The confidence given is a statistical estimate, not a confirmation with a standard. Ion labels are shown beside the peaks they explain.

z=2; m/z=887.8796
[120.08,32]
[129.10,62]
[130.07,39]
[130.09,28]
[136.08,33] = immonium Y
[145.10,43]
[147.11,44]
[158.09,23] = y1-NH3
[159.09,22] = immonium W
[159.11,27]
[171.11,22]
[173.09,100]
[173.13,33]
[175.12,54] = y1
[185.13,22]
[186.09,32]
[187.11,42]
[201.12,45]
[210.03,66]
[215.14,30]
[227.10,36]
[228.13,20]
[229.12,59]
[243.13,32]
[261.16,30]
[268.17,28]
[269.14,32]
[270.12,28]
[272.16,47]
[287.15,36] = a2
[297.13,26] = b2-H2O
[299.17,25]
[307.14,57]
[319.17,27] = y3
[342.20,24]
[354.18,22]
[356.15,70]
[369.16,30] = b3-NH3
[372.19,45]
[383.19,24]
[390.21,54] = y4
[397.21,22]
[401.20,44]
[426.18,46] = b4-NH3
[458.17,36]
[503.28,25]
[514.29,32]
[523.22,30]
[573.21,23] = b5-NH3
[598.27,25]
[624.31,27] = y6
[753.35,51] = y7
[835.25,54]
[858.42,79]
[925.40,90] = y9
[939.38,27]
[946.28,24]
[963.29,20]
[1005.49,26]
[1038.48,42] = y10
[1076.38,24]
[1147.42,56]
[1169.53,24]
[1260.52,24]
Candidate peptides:
- QWAGM(ox)M(ox)IGDEAYAGSR, probability 0.90
PTMs: oxidation on M5 and oxidation on M6
Calculated mass: 1773.7451 Da
Share of listed intensity explained: 24%
Order not fixed by the main ion series: Q1-M6, G8-D9, A11-Y12, G14-S15

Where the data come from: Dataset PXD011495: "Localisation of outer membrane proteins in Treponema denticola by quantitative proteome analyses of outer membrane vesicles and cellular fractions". The origin of the sample is Treponema denticola ATCC 35405. Label-free proteomics of Treponema denticola outer membrane vesicles and cellular fractions to localise outer membrane proteins and lipoproteins. Whole cell samples are compared with other fractions across replicates. Experimental condition: strain: ATCC 35405. Proteins were proteolysed with trypsin. The spectra were recorded on Q Exactive.